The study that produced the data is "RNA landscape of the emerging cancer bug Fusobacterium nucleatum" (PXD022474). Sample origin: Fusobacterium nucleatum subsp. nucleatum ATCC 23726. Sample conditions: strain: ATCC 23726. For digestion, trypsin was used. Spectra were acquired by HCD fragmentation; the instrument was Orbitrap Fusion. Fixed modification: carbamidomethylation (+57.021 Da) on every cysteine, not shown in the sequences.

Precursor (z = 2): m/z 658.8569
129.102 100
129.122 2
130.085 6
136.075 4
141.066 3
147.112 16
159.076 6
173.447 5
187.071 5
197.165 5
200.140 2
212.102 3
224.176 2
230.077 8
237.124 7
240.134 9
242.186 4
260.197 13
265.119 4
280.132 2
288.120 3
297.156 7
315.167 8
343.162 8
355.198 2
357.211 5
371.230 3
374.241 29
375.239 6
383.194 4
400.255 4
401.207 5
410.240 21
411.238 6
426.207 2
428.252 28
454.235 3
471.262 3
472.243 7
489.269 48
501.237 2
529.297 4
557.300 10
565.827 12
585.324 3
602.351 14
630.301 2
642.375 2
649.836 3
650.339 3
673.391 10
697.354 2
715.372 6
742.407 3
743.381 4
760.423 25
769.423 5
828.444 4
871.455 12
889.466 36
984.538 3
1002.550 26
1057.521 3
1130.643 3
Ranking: {"GEKLESAIN[+0.9840]NLK": "likely, 80%", "GEKLESAINN[+0.9840]LK": "long shot, 15%"}
Protein match: Phosphoglycerate kinase (pgk, Q8RFN7) | Protein positions: 96-107
Fragment assignments for the first candidate: y1-H2O (129.102); y4 (489.269); y8 (889.466); y3 (374.241); b4 (428.252); y9 (1002.550); y7 (760.423); b4-H2O (410.240); y1 (147.112); y5 (602.351); y2 (260.197); y10++ (565.827); y8-H2O (871.455); b5 (557.300); y6 (673.391); b3 (315.167); internal N[+0.9840]N (230.077); internal IN[+0.9840]N (343.162); b9++ (472.243); b3-H2O (297.156); a2 (159.076); y1-NH3 (130.085); b7 (715.372); b2 (187.071); y3-NH3 (357.211); internal LESA (401.207); a4 (400.255); b8 (828.444); a5 (529.297); y2-H2O (242.186); internal EKL (371.230); internal ESA (288.120); y9-H2O (984.538); y7-H2O (742.407); precursor-NH3++ (650.339); y5-NH3 (585.324); y10 (1130.643); b10 (1057.521); b7-H2O (697.354)